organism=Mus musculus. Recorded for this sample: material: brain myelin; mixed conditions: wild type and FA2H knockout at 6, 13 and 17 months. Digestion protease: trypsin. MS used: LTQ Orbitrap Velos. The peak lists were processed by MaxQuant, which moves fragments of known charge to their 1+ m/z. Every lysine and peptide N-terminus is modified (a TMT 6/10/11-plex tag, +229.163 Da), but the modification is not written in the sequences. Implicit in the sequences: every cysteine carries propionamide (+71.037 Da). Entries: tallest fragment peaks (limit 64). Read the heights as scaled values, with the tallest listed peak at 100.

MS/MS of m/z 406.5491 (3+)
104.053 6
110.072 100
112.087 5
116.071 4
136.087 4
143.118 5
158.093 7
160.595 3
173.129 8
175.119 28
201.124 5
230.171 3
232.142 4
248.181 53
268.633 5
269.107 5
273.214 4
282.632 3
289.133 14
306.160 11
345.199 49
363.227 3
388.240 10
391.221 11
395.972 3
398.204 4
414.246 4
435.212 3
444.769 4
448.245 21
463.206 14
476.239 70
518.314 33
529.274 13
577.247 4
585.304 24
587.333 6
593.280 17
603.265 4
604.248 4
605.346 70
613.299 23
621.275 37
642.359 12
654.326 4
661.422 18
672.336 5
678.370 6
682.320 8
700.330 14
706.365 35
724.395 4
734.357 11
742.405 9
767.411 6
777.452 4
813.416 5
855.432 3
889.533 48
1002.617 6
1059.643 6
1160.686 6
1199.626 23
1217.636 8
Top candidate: DMHSLVMR (prob. 99%)
Modifications: only the fixed ones | Calculated mass: 1216.6259 Da | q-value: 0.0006 | From protein: SPRY domain-containing protein 7 (Spryd7, Q3TFQ1) | Neutral mass: 1216.625 Da
Labelled peaks: immonium M 104.05; immonium H 110.07; immonium R-NH3 112.09; y1-NH3 158.09; SL-CO internal 173.13; y1 175.12; SL internal 201.12; tag ion 230.17; MH internal 269.11; y2-NH3 289.13; y2 306.16; b1 345.20; b5-H2O++ 398.20; a2 448.25; b2 476.24; y4 518.31; a3 585.30; y5-H2O 587.33; y5 605.35; b3 613.30; a4 672.34; b4-H2O 682.32; b4 700.33; y6-H2O 724.40; y6 742.41; b5 813.42; y7-H2O 855.43; prec 1217.64